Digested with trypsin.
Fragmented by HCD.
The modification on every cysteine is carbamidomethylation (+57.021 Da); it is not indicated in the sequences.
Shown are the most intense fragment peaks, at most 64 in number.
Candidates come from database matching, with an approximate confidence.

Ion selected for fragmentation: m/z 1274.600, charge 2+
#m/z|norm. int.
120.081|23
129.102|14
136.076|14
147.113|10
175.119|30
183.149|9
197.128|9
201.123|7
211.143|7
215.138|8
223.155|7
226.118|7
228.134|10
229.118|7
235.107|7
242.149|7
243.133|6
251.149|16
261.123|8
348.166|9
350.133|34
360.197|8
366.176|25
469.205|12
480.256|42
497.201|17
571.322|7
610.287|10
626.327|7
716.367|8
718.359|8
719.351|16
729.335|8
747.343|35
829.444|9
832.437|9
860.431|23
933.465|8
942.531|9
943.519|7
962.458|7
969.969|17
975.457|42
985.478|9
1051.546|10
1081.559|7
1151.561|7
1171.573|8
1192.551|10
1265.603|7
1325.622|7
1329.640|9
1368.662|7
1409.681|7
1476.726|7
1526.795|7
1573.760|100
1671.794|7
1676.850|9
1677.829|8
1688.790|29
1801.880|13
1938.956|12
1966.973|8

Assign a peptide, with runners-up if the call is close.
SFDFIHLDPFGTSVNYLDSAFR
Probability: 0.99

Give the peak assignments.
1573.760	y14
480.256	y4
975.457	b8
747.343	b6
350.133	b3
175.119	y1
1688.790	y15
366.176	internal HLD
120.081	imm(F)
860.431	b7
497.201	b4
969.969	y17²⁺
251.149	internal IH
719.351	a6
136.076	imm(Y)
1801.880	y16
469.205	a4
610.287	b5
832.437	a7
1329.640	y12
985.478	y8
729.335	b6-H2O
1171.573	y10
235.107	b2
201.123	internal LD-CO
1476.726	y13
1265.603	precursor-H2O²⁺
223.155	internal IH-CO
229.118	internal LD

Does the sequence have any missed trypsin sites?
None present.

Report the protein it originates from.
tRNA (guanine(27)-N(2))-dimethyltransferase (TRMT1L, Q7Z2T5), residues 366 to 387.

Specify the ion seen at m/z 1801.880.
m/z 1801.880: y16, the last 16 residues (LDPFGTSVNYLDSAFR), charge 1+.